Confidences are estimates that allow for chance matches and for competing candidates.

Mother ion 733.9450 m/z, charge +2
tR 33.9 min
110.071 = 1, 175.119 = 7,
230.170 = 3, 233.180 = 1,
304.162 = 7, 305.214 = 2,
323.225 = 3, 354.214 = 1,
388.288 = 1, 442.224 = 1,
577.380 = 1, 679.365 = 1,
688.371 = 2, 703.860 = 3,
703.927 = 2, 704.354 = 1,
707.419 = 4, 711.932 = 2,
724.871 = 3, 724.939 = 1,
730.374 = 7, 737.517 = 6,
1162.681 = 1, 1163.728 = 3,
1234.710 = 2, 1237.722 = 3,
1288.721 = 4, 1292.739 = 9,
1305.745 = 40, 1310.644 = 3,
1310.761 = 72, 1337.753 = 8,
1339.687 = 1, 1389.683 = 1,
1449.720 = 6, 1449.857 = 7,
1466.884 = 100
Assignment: (+304.21)-K(+304.21)PTVEER - strong
PTMs: a TMTpro tag on the N-terminus and a TMTpro tag on K1 | Molecular formula: C52[13C]14H113N13[15N]4O19 | Theoretical neutral mass: 1465.8750 Da | Intensity explained: 41% | Bonds covered: 3 of 6 | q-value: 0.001 | Neutral mass: 1465.875 Da | Order taken from the database: P2-E5
Peak assignments:
1466.88 p
730.37 y(6)
175.12 y(1)
304.16 y(2)
737.52 b(1)
1163.73 b(5)
305.21 whole tag
724.94 p-H2O++

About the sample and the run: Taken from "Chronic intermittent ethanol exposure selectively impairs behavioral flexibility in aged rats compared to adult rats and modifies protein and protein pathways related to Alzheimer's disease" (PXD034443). Derived from Rattus norvegicus. Recorded for this sample: material: hippocampus; time: young adult (8 weeks old at start); tmt mix: ethanol gavage and water gavage rats; fraction: 4. Proteins were cut into peptides with trypsin. Data were collected on Q Exactive HF.